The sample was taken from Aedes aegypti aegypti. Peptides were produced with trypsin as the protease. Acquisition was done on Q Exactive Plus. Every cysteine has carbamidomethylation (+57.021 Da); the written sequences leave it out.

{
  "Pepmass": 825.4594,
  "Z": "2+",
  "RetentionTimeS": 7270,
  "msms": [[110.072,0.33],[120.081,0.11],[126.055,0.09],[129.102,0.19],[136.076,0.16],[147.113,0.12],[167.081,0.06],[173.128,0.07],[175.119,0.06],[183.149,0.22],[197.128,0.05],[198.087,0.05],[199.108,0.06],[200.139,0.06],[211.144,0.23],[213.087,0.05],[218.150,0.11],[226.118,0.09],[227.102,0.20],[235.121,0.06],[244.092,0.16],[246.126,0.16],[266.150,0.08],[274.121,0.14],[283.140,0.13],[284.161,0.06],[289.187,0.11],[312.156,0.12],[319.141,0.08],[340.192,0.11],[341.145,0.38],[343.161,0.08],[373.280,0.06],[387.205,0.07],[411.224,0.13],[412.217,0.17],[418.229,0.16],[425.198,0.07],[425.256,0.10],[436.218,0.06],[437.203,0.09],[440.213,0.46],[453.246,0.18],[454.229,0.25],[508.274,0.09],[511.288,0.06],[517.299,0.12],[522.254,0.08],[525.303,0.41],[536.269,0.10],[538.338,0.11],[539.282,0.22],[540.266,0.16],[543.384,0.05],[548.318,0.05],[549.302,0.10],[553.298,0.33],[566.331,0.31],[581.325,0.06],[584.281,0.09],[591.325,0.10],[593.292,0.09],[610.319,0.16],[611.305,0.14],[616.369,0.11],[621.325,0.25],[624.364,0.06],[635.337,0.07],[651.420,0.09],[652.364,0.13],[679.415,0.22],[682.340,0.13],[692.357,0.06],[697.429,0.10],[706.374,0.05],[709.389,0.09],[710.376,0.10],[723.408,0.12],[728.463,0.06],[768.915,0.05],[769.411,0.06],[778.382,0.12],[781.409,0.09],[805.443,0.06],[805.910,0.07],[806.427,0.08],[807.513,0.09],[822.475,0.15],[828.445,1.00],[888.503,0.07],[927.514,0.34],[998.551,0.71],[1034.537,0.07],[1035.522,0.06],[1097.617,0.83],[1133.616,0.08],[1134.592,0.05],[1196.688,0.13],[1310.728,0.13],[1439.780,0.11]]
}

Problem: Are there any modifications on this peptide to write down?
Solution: Negative.

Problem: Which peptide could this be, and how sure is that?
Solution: LPENVVAVPDVVEAAK, 99%

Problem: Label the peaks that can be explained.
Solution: 147.113 is y1, 218.150 is y2, 289.187 is y3, 418.229 is y4, 517.299 is y5, 616.369 is y6, 828.445 is y8, 927.514 is y9, 998.551 is y10, 1097.617 is y11, 1196.688 is y12, 1310.728 is y13, 1439.780 is y14, 768.915 is y15++, 211.144 is b2, 454.229 is b4, 553.298 is b5, 652.364 is b6, 723.408 is b7, 822.475 is b8, 1133.616 is b11, 129.102 is y1-H2O, 200.139 is y2-H2O, 436.218 is b4-H2O, 437.203 is b4-NH3, 536.269 is b5-NH3, 635.337 is b6-NH3, 706.374 is b7-NH3, 805.443 is b8-NH3, 183.149 is a2, 525.303 is a5, 197.128 is internal-VP, 199.108 is internal-PE-CO, 213.087 is internal-PD, 227.102 is internal-PE, 244.092 is internal-EN, 312.156 is internal-VPD, 341.145 is internal-PEN, 343.161 is internal-ENV, 411.224 is internal-VPDV, 440.213 is internal-PENV, 539.282 is internal-PENVV, 540.266 is internal-PDVVE, 610.319 is internal-PENVVA, 611.305 is internal-PDVVEA, 769.411 is y15++ isotope

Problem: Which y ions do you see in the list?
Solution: y1, y2, y3, y4, y5, y6, y8, y9, y10, y11, y12, y13, y14 and y15.

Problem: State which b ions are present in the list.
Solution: b2, b4, b5, b6, b7, b8 and b11.

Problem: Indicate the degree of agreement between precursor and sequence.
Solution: Since the calculated m/z is 825.4591, the error works out to +0.4 ppm.